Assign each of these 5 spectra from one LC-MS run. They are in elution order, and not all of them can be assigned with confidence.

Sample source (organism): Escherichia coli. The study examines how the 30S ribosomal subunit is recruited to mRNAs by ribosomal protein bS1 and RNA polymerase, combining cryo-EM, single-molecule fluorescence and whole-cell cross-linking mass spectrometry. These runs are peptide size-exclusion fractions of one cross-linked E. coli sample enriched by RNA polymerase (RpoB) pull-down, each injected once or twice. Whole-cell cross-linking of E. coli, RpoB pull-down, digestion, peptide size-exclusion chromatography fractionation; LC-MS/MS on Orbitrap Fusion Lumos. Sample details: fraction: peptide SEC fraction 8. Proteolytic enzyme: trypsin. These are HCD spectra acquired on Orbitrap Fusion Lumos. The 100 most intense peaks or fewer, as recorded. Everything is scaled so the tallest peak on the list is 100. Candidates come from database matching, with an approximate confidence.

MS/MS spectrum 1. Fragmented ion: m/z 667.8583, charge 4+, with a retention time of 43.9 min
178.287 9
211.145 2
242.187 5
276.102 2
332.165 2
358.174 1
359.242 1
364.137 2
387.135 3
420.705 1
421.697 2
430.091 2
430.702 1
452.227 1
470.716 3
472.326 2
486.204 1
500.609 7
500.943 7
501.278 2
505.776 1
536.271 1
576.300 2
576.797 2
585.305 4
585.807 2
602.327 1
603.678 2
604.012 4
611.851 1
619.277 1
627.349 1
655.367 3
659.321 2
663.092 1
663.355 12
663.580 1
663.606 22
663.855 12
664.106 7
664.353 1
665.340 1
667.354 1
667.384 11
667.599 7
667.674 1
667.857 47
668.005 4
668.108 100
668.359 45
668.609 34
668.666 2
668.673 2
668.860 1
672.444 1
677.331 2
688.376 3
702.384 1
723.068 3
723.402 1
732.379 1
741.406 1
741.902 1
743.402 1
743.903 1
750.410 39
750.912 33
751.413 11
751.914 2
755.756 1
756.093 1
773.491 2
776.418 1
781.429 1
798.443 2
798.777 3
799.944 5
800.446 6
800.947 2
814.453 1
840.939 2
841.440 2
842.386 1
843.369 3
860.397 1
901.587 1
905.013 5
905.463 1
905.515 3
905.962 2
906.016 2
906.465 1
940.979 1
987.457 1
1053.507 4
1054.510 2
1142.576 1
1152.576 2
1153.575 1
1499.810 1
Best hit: QM(+15.99)QVGGKDPLVPE(+14.02)ENDKTTVIALR - 0.35 / QM(+15.99)QVGGKDPLVPEE(+14.02)NDKTTVIALR - 0.35 / QM(+15.99)QVGGKDPLVPEEND(+14.02)KTTVIALR - 0.15
Source protein: DNA-directed RNA polymerase subunit omega (rpoZ, P0A802)
Location: 29-52
Labelled peaks (best match): internal PL (211.145), b2 (276.102), internal NDK (358.174), y3 (359.242), b3-NH3 (387.135), b8-H2O 2+ (421.697), b8 2+ (430.702), b9-NH3 2+ (470.716), y4 (472.326), b4-NH3 (486.204), y13 3+ (500.609), y13 3+ M+1 (500.943), y13 3+ M+2 (501.278), b11-H2O 2+ (576.300), b11-H2O 2+ M+1 (576.797), b11 2+ (585.305), b11 2+ M+1 (585.807), y16 3+ (603.678), p-H2O 4+ (663.355), p-NH3 4+ (663.606), p-NH3 4+ M+1 (663.855), p-NH3 4+ M+2 (664.106), p-NH3 4+ M+3 (664.353), p 4+ (667.857), p 4+ M+1 (668.108), p 4+ M+2 (668.359), p 4+ M+3 (668.609), y6 (672.444), y13-H2O 2+ (741.406), y13-H2O 2+ M+1 (741.902), y13 2+ (750.410), y13 2+ M+1 (750.912), y13 2+ M+2 (751.413), y13 2+ M+3 (751.914), y21 3+ (755.756), y21 3+ M+1 (756.093), y7 (773.491), y22 3+ (798.443), y22 3+ M+1 (798.777), y14 2+ (799.944), y14 2+ M+1 (800.446), y14 2+ M+2 (800.947), b8-H2O (842.386), b8-NH3 (843.369), b8 (860.397), y8 (901.587), y16 2+ (905.013), y16 2+ M+1 (905.515), y16 2+ M+2 (906.016), b10-NH3 (1053.507), b10-NH3 M+1 (1054.510), b11-NH3 (1152.576), b11-NH3 M+1 (1153.575), y13 (1499.810)

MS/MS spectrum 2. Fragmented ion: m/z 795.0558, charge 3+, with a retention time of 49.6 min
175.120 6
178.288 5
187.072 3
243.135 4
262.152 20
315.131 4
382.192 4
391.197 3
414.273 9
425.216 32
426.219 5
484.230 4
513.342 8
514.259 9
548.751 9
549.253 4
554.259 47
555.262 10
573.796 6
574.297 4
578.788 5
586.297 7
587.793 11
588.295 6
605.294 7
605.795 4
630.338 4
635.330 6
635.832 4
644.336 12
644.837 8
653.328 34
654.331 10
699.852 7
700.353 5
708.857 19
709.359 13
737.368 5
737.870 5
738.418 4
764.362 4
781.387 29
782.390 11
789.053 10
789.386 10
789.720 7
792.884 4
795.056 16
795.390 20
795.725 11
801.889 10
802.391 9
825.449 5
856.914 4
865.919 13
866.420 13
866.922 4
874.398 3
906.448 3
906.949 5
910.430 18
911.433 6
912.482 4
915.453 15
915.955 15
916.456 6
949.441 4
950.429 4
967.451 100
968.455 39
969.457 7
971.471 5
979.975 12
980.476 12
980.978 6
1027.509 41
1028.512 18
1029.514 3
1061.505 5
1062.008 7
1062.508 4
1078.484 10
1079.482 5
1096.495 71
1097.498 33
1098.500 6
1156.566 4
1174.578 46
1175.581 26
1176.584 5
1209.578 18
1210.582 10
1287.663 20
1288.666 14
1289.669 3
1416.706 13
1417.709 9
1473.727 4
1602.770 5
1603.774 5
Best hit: KATIVN(-17.03)AGSSDFLEGEQVEYSR - 0.70
Labelled peaks: y1 (175.120), internal EG (187.072), internal LE (243.135), y2 (262.152), internal GEQ (315.131), y6-H2O 2+ (382.192), y6 2+ (391.197), b4 (414.273), y3 (425.216), y3 M+1 (426.219), y8 2+ (484.230), b5 (513.342), b11 2+ (514.259), y9 2+ (548.751), y9 2+ M+1 (549.253), y4 (554.259), y4 M+1 (555.262), b12-H2O 2+ (578.788), b12 2+ (587.793), b12 2+ M+1 (588.295), y10 2+ (605.294), y10 2+ M+1 (605.795), b13-H2O 2+ (635.330), b13-H2O 2+ M+1 (635.832), b13 2+ (644.336), b13 2+ M+1 (644.837), y5 (653.328), y5 M+1 (654.331), b14-H2O 2+ (699.852), b14-H2O 2+ M+1 (700.353), b14 2+ (708.857), b14 2+ M+1 (709.359), b15 2+ (737.368), b15 2+ M+1 (737.870), b8 (738.418), y6-NH3 (764.362), y6 (781.387), y6 M+1 (782.390), p-H2O 3+ (789.053), p-H2O 3+ M+1 (789.386), p-H2O 3+ M+2 (789.720), b16-H2O 2+ (792.884), p 3+ (795.056), p 3+ M+1 (795.390), p 3+ M+2 (795.725), b16 2+ (801.889), b16 2+ M+1 (802.391), b9 (825.449), b17-H2O 2+ (856.914), b17 2+ (865.919), b17 2+ M+1 (866.420), b17 2+ M+2 (866.922), b18-H2O 2+ (906.448), b18-H2O 2+ M+1 (906.949), y7 (910.430), y7 M+1 (911.433), b10 (912.482), b18 2+ (915.453), b18 2+ M+1 (915.955), b18 2+ M+2 (916.456), y8-H2O (949.441), y8-NH3 (950.429), y8 (967.451), y8 M+1 (968.455), y8 M+2 (969.457), b19-NH3 2+ (971.471), b19 2+ (979.975), b19 2+ M+1 (980.476), b19 2+ M+2 (980.978), b11 (1027.509), b11 M+1 (1028.512), b11 M+2 (1029.514), b20 2+ (1061.505), b20 2+ M+1 (1062.008), b20 2+ M+2 (1062.508), y9-H2O (1078.484), y9-H2O M+1 (1079.482), y9 (1096.495), y9 M+1 (1097.498), y9 M+2 (1098.500), b12-H2O (1156.566), b12 (1174.578), b12 M+1 (1175.581), b12 M+2 (1176.584), y10 (1209.578), y10 M+1 (1210.582), b13 (1287.663), b13 M+1 (1288.666), b13 M+2 (1289.669), b14 (1416.706), b14 M+1 (1417.709), b15 (1473.727), b16 (1602.770), b16 M+1 (1603.774)

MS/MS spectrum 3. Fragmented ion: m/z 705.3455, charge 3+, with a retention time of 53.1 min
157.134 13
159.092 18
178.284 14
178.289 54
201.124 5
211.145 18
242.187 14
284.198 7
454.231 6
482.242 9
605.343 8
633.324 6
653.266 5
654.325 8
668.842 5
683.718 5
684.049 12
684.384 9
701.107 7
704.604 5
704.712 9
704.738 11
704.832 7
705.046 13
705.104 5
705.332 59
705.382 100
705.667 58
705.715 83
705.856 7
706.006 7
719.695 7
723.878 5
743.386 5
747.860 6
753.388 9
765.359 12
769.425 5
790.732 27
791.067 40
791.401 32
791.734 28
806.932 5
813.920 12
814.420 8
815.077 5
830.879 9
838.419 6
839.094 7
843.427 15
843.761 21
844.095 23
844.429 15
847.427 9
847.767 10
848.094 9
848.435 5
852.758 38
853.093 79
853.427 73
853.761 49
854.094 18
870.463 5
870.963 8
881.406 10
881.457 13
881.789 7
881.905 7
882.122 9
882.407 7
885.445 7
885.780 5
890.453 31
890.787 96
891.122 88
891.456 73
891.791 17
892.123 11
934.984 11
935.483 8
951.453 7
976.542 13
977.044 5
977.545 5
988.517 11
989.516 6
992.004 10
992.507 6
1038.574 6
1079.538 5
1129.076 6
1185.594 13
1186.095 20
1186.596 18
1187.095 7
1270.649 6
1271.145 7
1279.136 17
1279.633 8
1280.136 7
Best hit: MNELMALHTGQSLE(+14.02)QIER - 0.20 / MNELMALHTGQSLEQIE(+14.02)R - 0.20
Labelled peaks (best match): y14 2+ (813.920), y14 2+ M+1 (814.420), y15 2+ (870.463), y15 2+ M+1 (870.963), y16 2+ (934.984), y16 2+ M+1 (935.483), y17 2+ (992.004), y17 2+ M+1 (992.507)

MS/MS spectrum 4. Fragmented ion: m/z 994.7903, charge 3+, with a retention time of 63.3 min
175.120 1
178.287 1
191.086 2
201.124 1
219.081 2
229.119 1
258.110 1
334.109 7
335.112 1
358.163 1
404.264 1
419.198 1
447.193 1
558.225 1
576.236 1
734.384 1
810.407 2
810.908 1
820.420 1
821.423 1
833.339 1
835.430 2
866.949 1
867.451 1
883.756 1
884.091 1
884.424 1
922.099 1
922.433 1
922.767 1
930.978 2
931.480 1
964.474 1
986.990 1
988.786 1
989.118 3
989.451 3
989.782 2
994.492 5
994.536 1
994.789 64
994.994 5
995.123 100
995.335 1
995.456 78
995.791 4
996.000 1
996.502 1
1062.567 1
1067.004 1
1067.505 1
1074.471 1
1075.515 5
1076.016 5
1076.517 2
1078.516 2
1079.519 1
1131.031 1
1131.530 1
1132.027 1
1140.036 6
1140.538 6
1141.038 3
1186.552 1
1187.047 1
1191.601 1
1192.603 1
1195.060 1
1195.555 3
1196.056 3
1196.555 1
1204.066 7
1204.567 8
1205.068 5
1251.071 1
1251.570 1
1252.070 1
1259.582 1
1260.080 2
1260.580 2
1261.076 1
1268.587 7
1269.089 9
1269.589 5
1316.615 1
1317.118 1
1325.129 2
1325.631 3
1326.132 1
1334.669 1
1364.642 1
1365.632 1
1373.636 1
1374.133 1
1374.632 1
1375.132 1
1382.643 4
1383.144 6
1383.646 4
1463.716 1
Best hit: SMDLEQEC(+57.02)EQLREE(+14.02)LNETNSETKR - 0.85 / SMDLEQEC(+57.02)EQLRE(+14.02)ELNETNSETKR - 0.05
Source protein: DNA-directed RNA polymerase subunit beta' (rpoC, P0A8T8)
Location: 191-214
Labelled peaks (best match): y1 (175.120), a2 (191.086), internal DL-CO (201.124), b2 (219.081), internal DL (229.119), internal EQ (258.110), b3 (334.109), b3 M+1 (335.112), internal DLE (358.163), y3 (404.264), a4 (419.198), b4 (447.193), b5-H2O (558.225), b5 (576.236), y6 (734.384), y13 2+ (810.407), y13 2+ M+1 (810.908), b7 (833.339), y7 (835.430), y14 2+ (866.949), y14 2+ M+1 (867.451), y21 3+ (883.756), y21 3+ M+1 (884.091), y21 3+ M+2 (884.424), y22 3+ (922.099), y22 3+ M+1 (922.433), y22 3+ M+2 (922.767), y15 2+ (930.978), y15 2+ M+1 (931.480), y8 (964.474), y16-NH3 2+ (986.990), p-H2O 3+ (988.786), p-NH3 3+ (989.118), p-NH3 3+ M+1 (989.451), p-NH3 3+ M+2 (989.782), p 3+ (994.789), p 3+ M+1 (995.123), p 3+ M+2 (995.456), p 3+ M+3 (995.791), y17-NH3 2+ (1067.004), y17-NH3 2+ M+1 (1067.505), b17 2+ (1074.471), y17 2+ (1075.515), y17 2+ M+1 (1076.016), y17 2+ M+2 (1076.517), y9 (1078.516), y9 M+1 (1079.519), y18-H2O 2+ (1131.031), y18-NH3 2+ (1131.530), y18-NH3 2+ M+1 (1132.027), y18 2+ (1140.036), y18 2+ M+1 (1140.538), y18 2+ M+2 (1141.038), y10 (1191.601), y10 M+1 (1192.603), y19-H2O 2+ (1195.060), y19-NH3 2+ (1195.555), y19-NH3 2+ M+1 (1196.056), y19-NH3 2+ M+2 (1196.555), y19 2+ (1204.066), y19 2+ M+1 (1204.567), y19 2+ M+2 (1205.068), y20-H2O 2+ (1259.582), y20-NH3 2+ (1260.080), y20-NH3 2+ M+1 (1260.580), y20-NH3 2+ M+2 (1261.076), y20 2+ (1268.587), y20 2+ M+1 (1269.089), y20 2+ M+2 (1269.589), y21-NH3 2+ (1316.615), y21-NH3 2+ M+1 (1317.118), y21 2+ (1325.129), y21 2+ M+1 (1325.631), y21 2+ M+2 (1326.132), y11 (1334.669), y22-H2O 2+ (1373.636), y22-NH3 2+ (1374.133), y22-NH3 2+ M+1 (1374.632), y22-NH3 2+ M+2 (1375.132), y22 2+ (1382.643), y22 2+ M+1 (1383.144), y22 2+ M+2 (1383.646), y12 (1463.716)

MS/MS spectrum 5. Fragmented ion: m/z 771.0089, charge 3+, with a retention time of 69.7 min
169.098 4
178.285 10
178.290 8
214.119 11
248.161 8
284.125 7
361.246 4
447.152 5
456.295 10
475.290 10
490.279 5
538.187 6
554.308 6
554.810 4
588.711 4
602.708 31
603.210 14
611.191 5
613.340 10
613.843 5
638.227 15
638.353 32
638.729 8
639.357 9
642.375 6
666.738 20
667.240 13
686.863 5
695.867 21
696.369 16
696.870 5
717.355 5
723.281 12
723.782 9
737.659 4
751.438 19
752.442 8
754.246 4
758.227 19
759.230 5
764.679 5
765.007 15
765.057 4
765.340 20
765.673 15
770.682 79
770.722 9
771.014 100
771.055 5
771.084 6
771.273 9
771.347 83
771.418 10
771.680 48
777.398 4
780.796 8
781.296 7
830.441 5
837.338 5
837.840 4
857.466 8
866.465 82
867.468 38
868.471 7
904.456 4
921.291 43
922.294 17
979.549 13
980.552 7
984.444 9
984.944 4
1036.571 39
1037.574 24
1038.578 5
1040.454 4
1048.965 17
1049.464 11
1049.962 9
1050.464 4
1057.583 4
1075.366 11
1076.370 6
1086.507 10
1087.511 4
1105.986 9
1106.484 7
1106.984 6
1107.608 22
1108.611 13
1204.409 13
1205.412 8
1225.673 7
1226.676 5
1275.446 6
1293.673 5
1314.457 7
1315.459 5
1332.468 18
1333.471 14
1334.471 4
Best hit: VNEDEM(+15.99)YPGEAGIDIYNLTK + an aluminium ion in place of three protons (+23.958 Da) (site open) - 0.90
Source protein: DNA-directed RNA polymerase subunit beta (rpoB, P0A8V4)
Location: 736-755
Labelled peaks: b2 (214.119), y2 (248.161), internal PGE (284.125), y3 (361.246), y4 (475.290), y8 2+ (490.279), y10 2+ (554.308), y10 2+ M+1 (554.810), b5 (611.191), y5 (638.353), y5 M+1 (639.357), y13-H2O 2+ (686.863), y13 2+ (695.867), y13 2+ M+1 (696.369), y13 2+ M+2 (696.870), y6 (751.438), y6 M+1 (752.442), b6 (758.227), b6 M+1 (759.230), p-H2O 3+ (765.007), p-H2O 3+ M+1 (765.340), p-H2O 3+ M+2 (765.673), y14 2+ (777.398), y7 (866.465), y7 M+1 (867.468), y7 M+2 (868.471), b7 (921.291), b7 M+1 (922.294), y8 (979.549), y8 M+1 (980.552), y9 (1036.571), y9 M+1 (1037.574), y9 M+2 (1038.578), y18-H2O 2+ (1040.454), b9 (1075.366), b9 M+1 (1076.370), y10 (1107.608), y10 M+1 (1108.611), b10 (1204.409), b10 M+1 (1205.412), b11 (1275.446), y12 (1293.673), b12-H2O (1314.457), b12-H2O M+1 (1315.459), b12 (1332.468), b12 M+1 (1333.471), b12 M+2 (1334.471)